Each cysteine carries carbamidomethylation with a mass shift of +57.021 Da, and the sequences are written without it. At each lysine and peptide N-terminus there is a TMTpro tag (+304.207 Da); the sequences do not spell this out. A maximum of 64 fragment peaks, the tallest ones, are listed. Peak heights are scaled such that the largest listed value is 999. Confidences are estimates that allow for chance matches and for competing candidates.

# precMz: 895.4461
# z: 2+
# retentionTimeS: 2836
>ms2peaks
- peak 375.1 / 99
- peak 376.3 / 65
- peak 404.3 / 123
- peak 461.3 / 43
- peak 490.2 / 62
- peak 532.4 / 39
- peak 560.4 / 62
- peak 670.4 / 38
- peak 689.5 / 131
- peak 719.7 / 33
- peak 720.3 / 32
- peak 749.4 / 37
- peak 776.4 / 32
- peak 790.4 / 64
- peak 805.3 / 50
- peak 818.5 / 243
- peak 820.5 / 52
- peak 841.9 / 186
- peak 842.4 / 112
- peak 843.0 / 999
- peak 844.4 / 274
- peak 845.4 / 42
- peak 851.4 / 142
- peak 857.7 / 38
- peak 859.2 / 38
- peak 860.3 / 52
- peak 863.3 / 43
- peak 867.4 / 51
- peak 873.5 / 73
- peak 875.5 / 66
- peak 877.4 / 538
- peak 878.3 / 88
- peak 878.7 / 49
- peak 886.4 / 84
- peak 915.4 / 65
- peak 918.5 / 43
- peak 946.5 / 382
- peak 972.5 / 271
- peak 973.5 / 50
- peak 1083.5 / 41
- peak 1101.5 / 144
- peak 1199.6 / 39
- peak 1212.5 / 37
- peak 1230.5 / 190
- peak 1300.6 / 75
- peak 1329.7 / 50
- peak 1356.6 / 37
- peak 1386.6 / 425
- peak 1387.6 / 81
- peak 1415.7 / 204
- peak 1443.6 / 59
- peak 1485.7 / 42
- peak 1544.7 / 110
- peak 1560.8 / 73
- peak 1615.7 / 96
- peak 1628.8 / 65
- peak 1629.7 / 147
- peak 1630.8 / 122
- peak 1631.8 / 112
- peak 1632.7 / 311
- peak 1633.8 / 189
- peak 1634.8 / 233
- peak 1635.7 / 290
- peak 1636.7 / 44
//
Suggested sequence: VGVEEGAPQEDEAR
How sure: secure
Precursor mass error: -2.1 ppm
Share of listed intensity explained: 44%
Backbone bonds with an ion: 11 of 13
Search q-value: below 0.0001
Organism: Streptomyces formicae
Order not shown by the fragments: P8-E10
Fragment assignments: y3 at 375.1; b1 at 404.3; b2 at 461.3; y4 at 490.2; a3 at 532.4; b3 at 560.4; b4 at 689.5; a5 at 790.4; b5 at 818.5; y7 at 844.4; y7 iso1 at 845.4; b6 at 875.5; precursor-H2O²⁺ at 886.4; y8 at 915.4; a7 at 918.5; b7 at 946.5; y9 at 972.5; y9 iso1 at 973.5; y10-H2O at 1083.5; y10 at 1101.5; y11-H2O at 1212.5; y11 at 1230.5; b10 at 1300.6; y12 at 1329.7; y13 at 1386.6; y13 iso1 at 1387.6; b11 at 1415.7; b12 at 1544.7; b13 at 1615.7

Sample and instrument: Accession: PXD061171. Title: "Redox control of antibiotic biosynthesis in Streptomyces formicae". The biological source of the sample is Streptomyces formicae. Sample details: material: whole-cell biomass; medium: SFM agar; time: 5 days growth. Peptides were generated by digestion with trypsin. The measurements used Orbitrap Eclipse as the mass spectrometer and CID for fragmentation. The fragment scans are low resolution (about ±0.5 m/z).